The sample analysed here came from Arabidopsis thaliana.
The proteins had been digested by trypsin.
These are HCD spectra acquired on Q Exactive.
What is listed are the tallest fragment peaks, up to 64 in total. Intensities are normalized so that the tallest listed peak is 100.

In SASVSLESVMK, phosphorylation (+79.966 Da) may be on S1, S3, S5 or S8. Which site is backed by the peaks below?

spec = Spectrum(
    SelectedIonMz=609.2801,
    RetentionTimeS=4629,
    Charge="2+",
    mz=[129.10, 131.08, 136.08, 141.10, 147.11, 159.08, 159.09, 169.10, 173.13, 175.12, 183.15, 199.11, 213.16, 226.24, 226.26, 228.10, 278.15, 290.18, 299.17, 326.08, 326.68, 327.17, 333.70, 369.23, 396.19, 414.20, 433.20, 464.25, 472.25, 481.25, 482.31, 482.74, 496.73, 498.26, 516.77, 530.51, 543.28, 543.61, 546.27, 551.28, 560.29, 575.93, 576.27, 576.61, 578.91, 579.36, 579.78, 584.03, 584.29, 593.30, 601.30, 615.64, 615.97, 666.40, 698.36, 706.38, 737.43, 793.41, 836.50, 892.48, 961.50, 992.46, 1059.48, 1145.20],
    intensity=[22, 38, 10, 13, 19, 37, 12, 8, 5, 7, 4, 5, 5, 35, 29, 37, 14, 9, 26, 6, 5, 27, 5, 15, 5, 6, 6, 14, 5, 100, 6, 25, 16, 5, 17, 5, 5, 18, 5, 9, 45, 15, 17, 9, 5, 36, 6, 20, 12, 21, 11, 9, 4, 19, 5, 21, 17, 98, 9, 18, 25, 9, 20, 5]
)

With the modification at S3, the peptide reads SAS[+79.9663]VSLESVMK. Looking at b2 at 159.08 and y9 at 1059.48, the match is with S3, not with S1. ion(s): b3 at 326.08, y7 at 793.41 and y8 at 892.48 | fits: S3 | does not fit: S5. The evidence from y5 at 593.30, y6 at 706.38 and y7 at 793.41 fits S3 and not S8.

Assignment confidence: 99%
Matched peaks:
129.10	y1-H2O
131.08	a2
147.11	y1
159.08	b2
228.10	b3-H3PO4
278.15	y2
326.08	b3
327.17	b4-H3PO4
414.20	b5-H3PO4
464.25	y4
481.25	y9-H3PO4++
516.77	y10-H3PO4++
560.29	parent-H3PO4++
576.27	y5-NH3
593.30	y5
706.38	y6
793.41	y7
892.48	y8
961.50	y9-H3PO4
1059.48	y9